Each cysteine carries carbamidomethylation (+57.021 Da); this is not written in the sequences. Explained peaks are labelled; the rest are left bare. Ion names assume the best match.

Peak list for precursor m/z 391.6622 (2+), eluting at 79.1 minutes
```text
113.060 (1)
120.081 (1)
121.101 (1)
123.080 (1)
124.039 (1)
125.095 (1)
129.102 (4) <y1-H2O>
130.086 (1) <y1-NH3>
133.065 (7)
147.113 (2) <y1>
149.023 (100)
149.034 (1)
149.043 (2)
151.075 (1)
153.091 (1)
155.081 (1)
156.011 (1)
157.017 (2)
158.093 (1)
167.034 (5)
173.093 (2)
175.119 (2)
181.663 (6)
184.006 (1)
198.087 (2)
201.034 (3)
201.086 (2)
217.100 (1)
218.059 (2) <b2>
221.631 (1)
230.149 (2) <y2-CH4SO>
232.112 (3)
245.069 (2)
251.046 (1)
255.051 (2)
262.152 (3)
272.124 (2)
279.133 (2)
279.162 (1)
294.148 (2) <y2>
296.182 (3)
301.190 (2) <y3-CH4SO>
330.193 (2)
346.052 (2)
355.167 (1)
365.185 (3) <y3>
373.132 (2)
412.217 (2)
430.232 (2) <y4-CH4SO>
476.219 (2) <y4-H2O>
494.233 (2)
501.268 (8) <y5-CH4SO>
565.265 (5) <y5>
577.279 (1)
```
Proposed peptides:
1. GCAEAM[Oxidation]K, 90%
Elemental formula: C29H51N9O12S2
Monoisotopic mass: 781.3099 Da
Precursor mass error: -0.0 ppm
Share of listed intensity explained: 16%
Protein: Adenosylhomocysteinase (ahcY, P9WGV3)
Protein positions: 289-295
Taxon: Mycobacterium tuberculosis
Measured neutral mass: 781.310 Da

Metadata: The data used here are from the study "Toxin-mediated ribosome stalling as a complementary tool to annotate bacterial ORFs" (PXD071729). Derived from Mycobacterium tuberculosis H37Rv. Protein digestion was performed with trypsin. Tandem mass spectra were obtained on Orbitrap Eclipse.